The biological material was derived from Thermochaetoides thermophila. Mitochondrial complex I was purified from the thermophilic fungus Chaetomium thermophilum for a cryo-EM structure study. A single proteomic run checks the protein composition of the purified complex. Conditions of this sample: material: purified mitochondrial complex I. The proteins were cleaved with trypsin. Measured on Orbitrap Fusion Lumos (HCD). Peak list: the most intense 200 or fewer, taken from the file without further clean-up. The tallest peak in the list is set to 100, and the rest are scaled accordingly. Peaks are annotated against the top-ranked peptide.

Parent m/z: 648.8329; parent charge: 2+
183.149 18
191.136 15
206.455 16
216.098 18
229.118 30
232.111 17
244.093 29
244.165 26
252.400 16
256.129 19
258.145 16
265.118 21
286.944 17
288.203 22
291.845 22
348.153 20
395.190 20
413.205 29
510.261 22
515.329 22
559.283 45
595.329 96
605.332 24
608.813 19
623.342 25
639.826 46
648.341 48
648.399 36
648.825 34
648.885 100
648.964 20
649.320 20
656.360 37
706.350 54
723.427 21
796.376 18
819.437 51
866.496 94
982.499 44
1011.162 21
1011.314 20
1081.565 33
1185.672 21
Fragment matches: b2 216.098; y5 559.283; parent-H2O++ 639.826; y6 706.350; y7 819.437; y8 982.499; y9 1081.565
Interpretation: QSVYIFPEGTR 0.99
Modifications: none; Formula: C59H89N15O18; Monoisotopic mass: 1295.6510 Da; Bonds covered: 5 of 10; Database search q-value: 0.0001; Protein: 1-acyl-sn-glycerol-3-phosphate acyltransferase (CTHT_0070190, G0SHJ0); Position in protein: 176-186; Taxon: Chaetomium thermophilum; Measured neutral mass: 1295.651 Da; Order not fixed by the main ion series: Q1-S2, P7-R11